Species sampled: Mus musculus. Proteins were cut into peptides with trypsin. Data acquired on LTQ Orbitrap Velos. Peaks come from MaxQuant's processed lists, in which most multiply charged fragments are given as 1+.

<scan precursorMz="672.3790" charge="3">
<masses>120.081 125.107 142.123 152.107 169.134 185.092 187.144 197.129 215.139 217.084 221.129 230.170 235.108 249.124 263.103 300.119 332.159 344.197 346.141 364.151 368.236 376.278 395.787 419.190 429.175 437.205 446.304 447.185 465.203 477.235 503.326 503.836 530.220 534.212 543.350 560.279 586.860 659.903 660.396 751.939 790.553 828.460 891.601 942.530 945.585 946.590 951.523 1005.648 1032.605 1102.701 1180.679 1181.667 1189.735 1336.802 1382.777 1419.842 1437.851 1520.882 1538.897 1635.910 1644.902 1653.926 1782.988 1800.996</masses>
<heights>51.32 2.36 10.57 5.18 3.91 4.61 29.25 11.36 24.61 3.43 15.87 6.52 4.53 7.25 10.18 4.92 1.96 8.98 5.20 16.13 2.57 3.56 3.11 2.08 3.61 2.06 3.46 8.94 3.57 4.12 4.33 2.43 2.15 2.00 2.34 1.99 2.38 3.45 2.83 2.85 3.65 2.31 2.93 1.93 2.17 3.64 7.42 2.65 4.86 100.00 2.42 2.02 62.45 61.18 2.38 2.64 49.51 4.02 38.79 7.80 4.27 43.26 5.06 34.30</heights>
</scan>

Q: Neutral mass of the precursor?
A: It is 2014.115 Da, since (m/z − 1.00728) × 3 gives that value.

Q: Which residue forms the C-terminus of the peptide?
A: That is lysine (K).

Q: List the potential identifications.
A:
#1 LTFDTTFSPNTGK(tmt)K(tmt) 99%

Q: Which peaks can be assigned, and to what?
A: immonium F at 120.081, int. SP at 185.092, a2 at 187.144, b2-H2O at 197.129, b2 at 215.139, int. DT at 217.084, int. TF-CO at 221.129, cleaved tag at 230.170, int. FS at 235.108, int. TF at 249.124, int. FD at 263.103, int. FSP at 332.159, b3-H2O at 344.197, int. TFD-H2O at 346.141, int. TFD at 364.151, y1 at 376.278, y3++ at 395.787, int. TTFS at 437.205, y4++ at 446.304, int. TFDT at 465.203, b4 at 477.235, y5++ at 503.326, b5-H2O at 560.279, y7-NH3++ at 586.860, y8-H2O++ at 659.903, y8-NH3++ at 660.396, y3 at 790.553, y4 at 891.601, y13++ at 951.523, y5 at 1005.648, y6 at 1102.701, y7 at 1189.735, y8 at 1336.802, y9-H2O at 1419.842, y9 at 1437.851, y10-H2O at 1520.882, y10 at 1538.897, y11-H2O at 1635.910, y11 at 1653.926, y12-H2O at 1782.988, y12 at 1800.996

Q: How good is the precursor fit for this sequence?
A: That is an error of +0.5 ppm, since the calculated m/z is 672.3786.

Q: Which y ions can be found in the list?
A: y1, y3, y4, y5, y6, y7, y8, y9, y10, y11, y12 and y13.